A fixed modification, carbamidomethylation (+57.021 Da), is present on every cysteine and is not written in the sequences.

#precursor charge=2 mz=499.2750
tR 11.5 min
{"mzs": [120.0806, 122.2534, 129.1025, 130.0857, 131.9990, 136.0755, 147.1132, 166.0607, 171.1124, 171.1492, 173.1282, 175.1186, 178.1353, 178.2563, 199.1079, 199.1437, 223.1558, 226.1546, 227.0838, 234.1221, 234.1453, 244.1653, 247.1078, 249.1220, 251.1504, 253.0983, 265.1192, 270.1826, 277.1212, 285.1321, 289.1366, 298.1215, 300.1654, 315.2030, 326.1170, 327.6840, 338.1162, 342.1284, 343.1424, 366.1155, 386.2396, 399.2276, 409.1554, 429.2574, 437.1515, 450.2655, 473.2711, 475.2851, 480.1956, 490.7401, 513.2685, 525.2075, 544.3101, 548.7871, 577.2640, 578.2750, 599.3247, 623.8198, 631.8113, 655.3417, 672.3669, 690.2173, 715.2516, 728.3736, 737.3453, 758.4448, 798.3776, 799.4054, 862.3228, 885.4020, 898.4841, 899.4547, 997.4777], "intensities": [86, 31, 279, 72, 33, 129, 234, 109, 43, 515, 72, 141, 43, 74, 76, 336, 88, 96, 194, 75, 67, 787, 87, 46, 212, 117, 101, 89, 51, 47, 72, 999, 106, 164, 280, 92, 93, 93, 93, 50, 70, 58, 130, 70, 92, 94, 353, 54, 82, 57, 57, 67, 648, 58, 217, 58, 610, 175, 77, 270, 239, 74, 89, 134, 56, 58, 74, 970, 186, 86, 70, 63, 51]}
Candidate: VVAEPQAQR
Est. probability: 0.99
Modified residues: none
Intensity explained: 26%
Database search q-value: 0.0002
Protein: La-related protein 4B (Larp4b, Q6A0A2)
Neutral mass: 996.535 Da
Interpreted peaks: 171.1492: a2, 175.1186: y1, 199.1437: b2, 270.1826: b3, 300.1654: y5^2, 399.2276: b4, 599.3247: y5, 728.3736: y6, 799.4054: y7, 898.4841: y8

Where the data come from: Sampled organism(s): Mus musculus. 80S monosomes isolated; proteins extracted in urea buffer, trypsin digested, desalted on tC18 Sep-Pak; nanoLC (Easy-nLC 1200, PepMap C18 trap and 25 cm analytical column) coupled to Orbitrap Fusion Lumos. The sample: material: kidney; time: adult; extract: 80S ribosome (monosome) proteins. Digested with trypsin. Tandem mass spectra were obtained on Orbitrap Fusion Lumos by means of HCD fragmentation.